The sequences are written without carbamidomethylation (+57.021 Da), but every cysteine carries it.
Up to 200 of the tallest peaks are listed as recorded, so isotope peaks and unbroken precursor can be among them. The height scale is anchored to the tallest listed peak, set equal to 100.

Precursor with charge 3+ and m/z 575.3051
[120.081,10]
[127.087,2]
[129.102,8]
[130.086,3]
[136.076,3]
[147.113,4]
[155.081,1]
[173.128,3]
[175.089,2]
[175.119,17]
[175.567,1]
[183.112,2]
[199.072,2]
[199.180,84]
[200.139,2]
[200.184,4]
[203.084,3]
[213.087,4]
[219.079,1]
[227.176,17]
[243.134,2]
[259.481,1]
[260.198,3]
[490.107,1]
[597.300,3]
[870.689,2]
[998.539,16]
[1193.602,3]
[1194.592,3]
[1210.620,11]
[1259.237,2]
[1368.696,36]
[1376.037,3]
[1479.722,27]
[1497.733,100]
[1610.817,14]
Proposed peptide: LIESAPDVYREYLR
Reliability: 90%
PTMs: none; Chemical formula: C78H122N20O24; Mass error: -0.4 ppm; Explained intensity: 85%; Cleavages seen: 6 of 13; Source protein: Oligoendopeptidase, pepF/M3 family (pepF, A0A060HNG9); Organism: Nitrososphaera viennensis; Measured neutral mass: 1722.893 Da; Residues whose order the peaks leave open: S4-A5, P6-D7, V8-L13
Ions assigned: 175.12 y1 +R, 998.54 y7, 1210.62 y9 +PD, 1368.70 y11 +SA, 1497.73 y12 +E, 1610.82 y13 +I, 227.18 b2 +LI, 1193.60 y9-NH3, 597.30 y9-NH3 2+, 1479.72 y12-H2O, 199.18 a2, 213.09 internal-PD, 243.13 internal-IE, 136.08 Y immonium, 200.18 a2 iso1

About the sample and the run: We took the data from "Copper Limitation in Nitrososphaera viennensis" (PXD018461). The sample comes from Nitrososphaera viennensis EN76. Experimental condition: strain: EN76; material: cells; treatment: copper limitation (TETA chelator); time: 13 days; extract: TRIzol protein extract. Protein digestion was performed with trypsin. The measurements were made on Q Exactive Plus. The software merged each recognised isotope cluster into one peak at charge 1.